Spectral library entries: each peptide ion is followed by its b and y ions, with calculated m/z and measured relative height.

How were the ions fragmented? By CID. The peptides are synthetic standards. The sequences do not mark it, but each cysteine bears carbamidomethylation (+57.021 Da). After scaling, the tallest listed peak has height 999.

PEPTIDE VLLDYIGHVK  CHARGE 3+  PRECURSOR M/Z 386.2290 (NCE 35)
213.160 <110> b2
326.244 <10> b3
358.708 <60> y6++
416.222 <50> y7++
440.262 <60> y4
441.271 <30> b4
472.764 <999> y8++
505.787 <10> b9++
529.306 <200> y9++
553.346 <20> y5
604.334 <20> b5
716.409 <30> y6
717.418 <20> b6

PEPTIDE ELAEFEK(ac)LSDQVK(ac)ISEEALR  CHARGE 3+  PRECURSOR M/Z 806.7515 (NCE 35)
243.134 <20> b2
288.203 <140> y2
314.171 <40> b3
352.682 <10> y6++
359.240 <70> y3
409.224 <30> y7++
443.214 <40> b4
445.219 <30> b7++
488.283 <190> y4
494.277 <140> y8++
501.761 <40> b8++
543.811 <100> y9++
545.277 <60> b9++
590.282 <50> b5
607.841 <60> y10++
617.325 <250> y5
665.354 <140> y11++
666.820 <90> b11++
704.357 <999> y6
708.870 <180> y12++
716.354 <420> b12++
719.325 <160> b6
765.412 <250> y13++
801.406 <20> b13++
817.441 <549> y7
850.465 <70> y14++
857.949 <440> b14++
889.430 <230> b7
901.465 <220> b15++
914.986 <90> y15++
965.986 <90> b16++
987.547 <509> y8
988.520 <380> y16++
1002.514 <440> b8
1030.507 <150> b17++
1053.042 <60> y17++
1066.026 <559> b18++
1086.615 <100> y9
1088.560 <140> y18++
1089.546 <120> b9
1122.568 <460> b19++
1145.102 <60> y19++
1204.573 <40> b10
1214.674 <30> y10
1329.701 <340> y11
1332.632 <70> b11
1416.733 <20> y12
1431.700 <130> b12
1601.806 <40> b13
1714.890 <20> b14

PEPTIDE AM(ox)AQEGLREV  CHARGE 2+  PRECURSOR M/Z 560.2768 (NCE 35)
219.080 <270> b2
247.129 <60> y2
290.117 <140> b3
403.230 <769> y3
418.175 <170> b4
437.216 <140> b8++
451.241 <40> y8++
501.737 <999> b9++
516.314 <150> y4
524.758 <150> y9++
547.218 <280> b5
573.336 <599> y5
604.240 <40> b6
702.378 <579> y6
717.324 <320> b7
830.437 <290> y7
873.425 <350> b8
901.474 <899> y8
1002.467 <40> b9

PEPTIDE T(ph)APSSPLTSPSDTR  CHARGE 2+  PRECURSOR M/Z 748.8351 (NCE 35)
276.167 <70> y2
391.194 <20> y3
478.226 <10> y4
524.175 <20> b5
530.767 <20> y10++
574.283 <10> y11++
575.278 <190> y5
622.810 <999> y12++
658.328 <60> y13++
662.310 <190> y6
734.312 <20> b7
763.358 <90> y7
835.360 <10> b8
876.442 <20> y8
922.392 <20> b9
973.495 <350> y9
1060.527 <70> y10
1147.559 <80> y11
1221.504 <20> b12
1244.612 <40> y12

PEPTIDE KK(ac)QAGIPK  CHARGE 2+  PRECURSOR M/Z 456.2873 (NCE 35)
147.113 <40> y1
244.166 <639> y2
299.208 <40> b2
357.250 <20> y3
383.235 <30> b7++
392.240 <30> y7++
414.271 <20> y4
427.266 <30> b3
485.308 <20> y5
498.303 <30> b4
555.325 <30> b5
613.367 <70> y6
668.409 <999> b6
765.462 <20> b7
783.472 <200> y7

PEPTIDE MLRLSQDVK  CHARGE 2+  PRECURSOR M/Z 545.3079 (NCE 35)
246.181 <300> y2
401.233 <20> b3
423.246 <40> y7++
601.349 <10> b5
689.383 <20> y6
729.408 <20> b6
844.435 <999> b7
845.484 <240> y7
943.503 <190> b8

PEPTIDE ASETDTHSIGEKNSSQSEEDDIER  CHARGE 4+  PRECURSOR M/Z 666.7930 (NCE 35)
288.119 <20> b3
304.162 <120> y2
371.654 <10> b7++
389.167 <60> b4
417.246 <100> y3
453.196 <50> y7++
457.544 <130> b13+++
471.712 <80> b9++
486.555 <70> b14+++
496.712 <180> y8++
504.194 <70> b5
515.566 <20> b15+++
532.273 <150> y4
555.911 <30> y14+++
558.252 <130> b16+++
560.741 <60> y9++
564.744 <40> b11++
574.919 <80> y15+++
587.263 <150> b17+++
604.257 <20> y10++
605.241 <10> b6
612.613 <30> y16+++
630.277 <220> b18+++
641.624 <20> y17+++
647.299 <480> y5
673.291 <20> b19+++
685.813 <20> b13++
687.310 <10> y18+++
711.633 <120> b20+++
720.993 <290> y19+++
729.329 <30> b14++
742.300 <20> b7
749.976 <100> b21+++
759.335 <70> y20+++
768.842 <20> y13++
772.845 <130> b15++
776.342 <619> y6
787.670 <180> b22+++
793.018 <390> y21+++
829.332 <40> b8
830.684 <390> b23+++
836.032 <809> y22+++
836.874 <999> b16++
861.874 <280> y15++
865.043 <100> y23+++
880.390 <220> b17++
905.385 <150> y7
918.416 <10> y16++
942.416 <40> b9
944.911 <270> b18++
961.932 <20> y17++
992.417 <220> y8
1009.433 <50> b19++
1066.946 <10> b20++
1124.460 <70> b21++
1128.480 <30> b11

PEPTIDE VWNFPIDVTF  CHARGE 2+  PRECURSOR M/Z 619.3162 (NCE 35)
267.134 <342> y2
286.155 <26> b2
366.202 <105> y3
400.198 <131> b3
481.229 <131> y4
547.266 <658> b4
594.313 <79> y5
644.319 <26> b5
691.366 <999> y6
757.403 <210> b6
838.435 <79> y7
872.430 <184> b7
971.499 <315> b8
1072.546 <315> b9

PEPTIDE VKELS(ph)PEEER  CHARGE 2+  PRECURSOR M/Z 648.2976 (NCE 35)
228.171 <190> b2
304.162 <350> y2
319.151 <10> b5++
330.153 <20> y5++
357.213 <280> b3
367.678 <10> b6++
413.653 <80> y6++
432.199 <30> b7++
433.204 <150> y3
470.297 <180> b4
534.716 <50> y8++
561.242 <200> b9++
562.247 <90> y4
637.296 <130> b5
659.299 <999> y5
826.298 <300> y6
863.391 <50> b7
939.382 <240> y7
992.434 <140> b8
1068.425 <120> y8
1121.476 <60> b9